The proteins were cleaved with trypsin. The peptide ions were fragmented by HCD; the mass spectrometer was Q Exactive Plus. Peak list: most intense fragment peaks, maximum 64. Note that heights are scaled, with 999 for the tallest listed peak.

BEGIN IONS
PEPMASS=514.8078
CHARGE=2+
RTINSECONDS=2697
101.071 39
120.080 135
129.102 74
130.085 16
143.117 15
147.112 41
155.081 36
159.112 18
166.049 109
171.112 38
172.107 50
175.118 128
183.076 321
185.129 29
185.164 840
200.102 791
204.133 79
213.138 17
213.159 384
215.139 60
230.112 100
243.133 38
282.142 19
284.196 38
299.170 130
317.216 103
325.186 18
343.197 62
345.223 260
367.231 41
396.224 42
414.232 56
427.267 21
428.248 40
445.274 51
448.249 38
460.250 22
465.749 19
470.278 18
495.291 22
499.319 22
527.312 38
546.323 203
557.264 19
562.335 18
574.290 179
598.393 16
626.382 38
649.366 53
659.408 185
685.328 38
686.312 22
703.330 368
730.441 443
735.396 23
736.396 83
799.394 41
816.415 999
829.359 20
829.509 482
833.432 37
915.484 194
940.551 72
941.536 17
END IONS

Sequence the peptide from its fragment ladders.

The precursor appears at m/z 514.8078 with charge 2+; its neutral mass is 1027.601 Da.

Reading the y ions from the C-terminus, with water plus a proton (19.018) as the start:
y1 147.112: +128.094 = K
y2 204.133: +57.021 = G
y3 317.216: +113.083 = L/I
y4 445.274: +128.058 = Q
y5 546.323: +101.049 = T
y6 659.408: +113.085 = L/I
y7 730.441: +71.033 = A
y8 829.509: +99.068 = V
From: last y ion; to: whole peptide (MH+); difference: 199.10 = a gap (could be A + Q, in either order)

b series, read from the N-terminus, beginning at a proton (1.007):
b2 200.102: +199.095 = a gap (could be A + Q, in either order)
b3 299.170: +99.068 = V

From these steps alone: (199.095 Da)VALTQLGK. L stands for leucine or isoleucine, which have the same mass.

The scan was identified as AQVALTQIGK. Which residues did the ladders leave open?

The gap of 199.095 is AQ, calculated 199.096.
The peptide's calculated mass is 1027.603 Da.

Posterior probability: 0.99
Interpreted peaks: {"101.071": "imm. Q", "129.102": "y1-H2O", "130.085": "y1-NH3", "147.112": "y1", "172.107": "a2", "183.076": "b2-NH3", "200.102": "b2", "204.133": "y2", "282.142": "b3-NH3", "284.196": "VAL internal", "299.170": "b3", "317.216": "y3", "325.186": "LTQ-H2O internal", "343.197": "LTQ internal", "414.232": "ALTQ internal", "427.267": "y4-H2O", "428.248": "y4-NH3", "445.274": "y4", "470.278": "y9-H2O(2+)", "546.323": "y5", "659.408": "y6", "730.441": "y7", "829.509": "y8"}